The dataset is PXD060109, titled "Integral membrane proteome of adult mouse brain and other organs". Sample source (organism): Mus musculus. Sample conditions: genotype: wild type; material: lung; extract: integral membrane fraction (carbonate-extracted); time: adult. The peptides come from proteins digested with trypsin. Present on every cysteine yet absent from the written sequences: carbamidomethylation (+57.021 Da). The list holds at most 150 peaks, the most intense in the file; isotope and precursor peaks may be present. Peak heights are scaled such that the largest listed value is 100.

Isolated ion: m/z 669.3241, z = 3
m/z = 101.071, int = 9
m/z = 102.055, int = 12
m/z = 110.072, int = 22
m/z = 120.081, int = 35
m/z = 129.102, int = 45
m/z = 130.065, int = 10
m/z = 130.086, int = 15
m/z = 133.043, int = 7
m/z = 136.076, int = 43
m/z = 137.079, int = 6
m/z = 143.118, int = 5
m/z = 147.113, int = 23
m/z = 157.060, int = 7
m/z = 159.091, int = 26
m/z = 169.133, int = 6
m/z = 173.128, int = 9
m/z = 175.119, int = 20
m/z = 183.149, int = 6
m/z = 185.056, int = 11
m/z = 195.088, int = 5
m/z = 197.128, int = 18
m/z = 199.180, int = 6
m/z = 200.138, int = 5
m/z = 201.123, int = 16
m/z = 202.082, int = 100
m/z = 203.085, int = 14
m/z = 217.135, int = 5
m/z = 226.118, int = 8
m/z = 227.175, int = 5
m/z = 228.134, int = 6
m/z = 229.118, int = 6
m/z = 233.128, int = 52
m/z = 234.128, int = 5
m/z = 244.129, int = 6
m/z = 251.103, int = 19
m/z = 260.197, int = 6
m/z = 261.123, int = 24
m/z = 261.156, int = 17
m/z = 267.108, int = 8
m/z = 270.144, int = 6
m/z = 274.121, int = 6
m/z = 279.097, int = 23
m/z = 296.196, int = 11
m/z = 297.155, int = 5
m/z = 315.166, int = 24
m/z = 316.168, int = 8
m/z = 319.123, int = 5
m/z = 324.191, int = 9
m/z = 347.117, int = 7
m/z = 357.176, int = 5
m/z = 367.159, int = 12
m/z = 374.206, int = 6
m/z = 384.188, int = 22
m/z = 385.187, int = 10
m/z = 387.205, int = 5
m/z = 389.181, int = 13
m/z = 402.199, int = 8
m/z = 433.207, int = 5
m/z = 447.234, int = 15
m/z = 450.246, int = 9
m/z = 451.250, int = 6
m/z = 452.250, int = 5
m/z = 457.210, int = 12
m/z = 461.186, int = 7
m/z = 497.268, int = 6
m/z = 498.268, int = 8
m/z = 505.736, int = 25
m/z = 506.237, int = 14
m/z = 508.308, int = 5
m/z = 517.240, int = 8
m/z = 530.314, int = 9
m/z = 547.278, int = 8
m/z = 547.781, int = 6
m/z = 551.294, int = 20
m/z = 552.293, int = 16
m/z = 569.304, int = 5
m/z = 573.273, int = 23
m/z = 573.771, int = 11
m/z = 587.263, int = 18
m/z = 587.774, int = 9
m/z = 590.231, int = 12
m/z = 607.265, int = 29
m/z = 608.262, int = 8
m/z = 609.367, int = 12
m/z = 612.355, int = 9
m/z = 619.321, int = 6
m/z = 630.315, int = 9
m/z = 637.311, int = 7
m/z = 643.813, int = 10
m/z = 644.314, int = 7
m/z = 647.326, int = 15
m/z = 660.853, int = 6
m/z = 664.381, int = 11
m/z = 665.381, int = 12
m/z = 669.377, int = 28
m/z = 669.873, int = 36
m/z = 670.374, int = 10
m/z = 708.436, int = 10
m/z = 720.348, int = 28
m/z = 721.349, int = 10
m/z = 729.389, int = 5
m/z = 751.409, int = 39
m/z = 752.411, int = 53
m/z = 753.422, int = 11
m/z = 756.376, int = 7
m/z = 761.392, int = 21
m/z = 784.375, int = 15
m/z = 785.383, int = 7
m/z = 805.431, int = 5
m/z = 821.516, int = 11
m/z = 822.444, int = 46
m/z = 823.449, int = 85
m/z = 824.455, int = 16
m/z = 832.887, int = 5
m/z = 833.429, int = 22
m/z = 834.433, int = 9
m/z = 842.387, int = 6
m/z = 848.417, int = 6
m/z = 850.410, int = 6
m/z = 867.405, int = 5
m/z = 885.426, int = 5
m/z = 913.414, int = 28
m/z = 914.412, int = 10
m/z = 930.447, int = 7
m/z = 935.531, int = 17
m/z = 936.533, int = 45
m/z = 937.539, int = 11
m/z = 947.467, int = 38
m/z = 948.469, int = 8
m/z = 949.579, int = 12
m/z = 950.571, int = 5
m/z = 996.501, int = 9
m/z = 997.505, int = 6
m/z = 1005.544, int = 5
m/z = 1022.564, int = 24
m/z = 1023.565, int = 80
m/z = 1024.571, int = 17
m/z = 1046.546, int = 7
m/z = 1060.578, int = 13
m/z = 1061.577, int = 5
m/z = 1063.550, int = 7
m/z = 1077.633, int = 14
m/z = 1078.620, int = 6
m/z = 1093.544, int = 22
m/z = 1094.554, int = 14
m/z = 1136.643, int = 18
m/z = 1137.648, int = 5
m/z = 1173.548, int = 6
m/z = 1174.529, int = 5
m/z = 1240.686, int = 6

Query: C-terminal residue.
The residue is lysine (K).

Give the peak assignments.
129.10: y(1)-H2O; 136.08: imm. Y; 607.27: y(4); 720.35: y(5); 913.41: b(8); 159.09: imm. W; 505.74: b(9) 2+; 147.11: y(1); 1093.54: y(8); 833.43: y(6); 110.07: imm. H; 587.26: b(10) 2+; 197.13: a(2); 261.16: y(2); 130.09: y(1)-NH3; 784.38: b(7); 447.23: y(3); 506.24: b(9) 2+ M+1; 1094.55: y(8) M+1; 457.21: b(8) 2+; 590.23: y(4)-NH3; 102.06: imm. E; 296.20: a(3); 721.35: y(5) M+1; 914.41: b(8) M+1; 643.81: b(11) 2+; 101.07: imm. Q; 834.43: y(6) M+1; 996.50: y(7); 324.19: b(3); 547.28: y(8) 2+; 133.04: imm. C(cam); 756.38: a(7); 785.38: b(7) M+1; 461.19: internal EGHH; 644.31: b(11) 2+ M+1; 997.51: y(7) M+1; 244.13: y(2)-NH3; 374.21: internal PYL; 547.78: y(8) 2+ M+1; 1173.55: b(10); 137.08: imm. Y M+1; 885.43: a(8); 832.89: y(13)-H2O 2+; 387.21: internal LLC

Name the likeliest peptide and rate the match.
- [Gln->pyro-Glu]-QLVEGHHEPYLLCWNK	high, 99%

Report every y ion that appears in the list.
y1, y2, y3, y4, y5, y6, y7 and y8.